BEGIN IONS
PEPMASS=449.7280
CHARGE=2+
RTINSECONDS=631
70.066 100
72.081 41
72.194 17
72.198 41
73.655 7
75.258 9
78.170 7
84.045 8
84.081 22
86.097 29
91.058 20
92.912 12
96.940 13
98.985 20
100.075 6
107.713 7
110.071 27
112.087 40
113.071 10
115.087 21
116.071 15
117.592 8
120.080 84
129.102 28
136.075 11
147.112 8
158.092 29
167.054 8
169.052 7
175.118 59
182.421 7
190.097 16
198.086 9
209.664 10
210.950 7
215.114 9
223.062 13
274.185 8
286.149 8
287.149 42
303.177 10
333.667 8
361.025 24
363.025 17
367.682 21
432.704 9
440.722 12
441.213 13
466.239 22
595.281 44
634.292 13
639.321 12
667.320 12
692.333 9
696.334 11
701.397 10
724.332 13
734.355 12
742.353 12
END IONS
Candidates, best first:
1. FREYAGR (prob. 99%)
Mods: none
Theoretical neutral mass: 897.4457 Da
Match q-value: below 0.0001
Protein: Novel STAND NTPase 5 domain-containing protein (NITMOv2_0746, A0A0K2G995)
Location: 515-521
Species: Nitrospira moscoviensis
Neutral mass: 897.441 Da
Peak annotations: 84.05 immonium E-18, 112.09 immonium R-17, 120.08 immonium F, 136.08 immonium Y, 158.09 y1-17, 175.12 y1, 215.11 y2-17, 286.15 y3-17, 287.15 b2-17, 303.18 y3, 367.68 y6-17^2+, 440.72 precursor-18^2+, 441.21 precursor-17^2+, 466.24 y4, 595.28 y5, 639.32 a5, 667.32 b5, 724.33 b6, 734.36 y6-17

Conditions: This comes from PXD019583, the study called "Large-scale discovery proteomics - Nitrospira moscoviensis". Sample origin: Nitrospira moscoviensis. Sample details: run type: fraction series; strain: M-1; genome: NZ_CP011801.1; material: cells; medium: NOB mineral salts medium with nitrite; setting: membrane bioreactor, steady state; extract: soluble protein fraction, high pH reversed-phase fractionated; fraction: high pH fraction 8. Digestion was done with trypsin. Measured on Q Exactive.